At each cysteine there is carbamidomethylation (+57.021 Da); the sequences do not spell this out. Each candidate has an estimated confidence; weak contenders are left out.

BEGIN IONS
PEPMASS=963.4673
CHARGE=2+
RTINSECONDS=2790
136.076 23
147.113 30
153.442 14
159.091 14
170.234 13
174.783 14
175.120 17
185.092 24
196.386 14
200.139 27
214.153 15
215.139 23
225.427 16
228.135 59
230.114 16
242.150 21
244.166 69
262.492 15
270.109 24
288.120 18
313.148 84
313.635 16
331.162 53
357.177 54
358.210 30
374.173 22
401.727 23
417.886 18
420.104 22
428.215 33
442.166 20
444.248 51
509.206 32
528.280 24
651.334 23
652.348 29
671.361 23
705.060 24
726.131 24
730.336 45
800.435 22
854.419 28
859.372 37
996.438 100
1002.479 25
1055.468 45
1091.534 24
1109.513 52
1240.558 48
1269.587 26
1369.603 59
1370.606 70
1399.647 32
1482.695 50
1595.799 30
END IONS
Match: TTQLLEMIHENEENPK
Probability correct: 99%
Mods: none; Theoretical neutral mass: 1924.9200 Da; Mass error: +0.0 ppm; Matched intensity: 51%; Cleavages seen: 11 of 15; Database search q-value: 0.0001; Precursor neutral mass: 1924.920 Da
Assignments: 147.113 = y1, 185.092 = b2-H2O, 230.114 = int(TQ), 242.150 = int(QL), 244.166 = y2, 313.148 = b3-H2O, 331.162 = b3, 358.210 = y3, 374.173 = int(LEM), 444.248 = b4, 730.336 = y6, 859.372 = y7, 996.438 = y8, 1109.513 = y9, 1240.558 = y10, 1369.603 = y11, 1370.606 = y11 M+1, 1482.695 = y12, 1595.799 = y13

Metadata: Protease: trypsin. Ion dissociation was performed by HCD.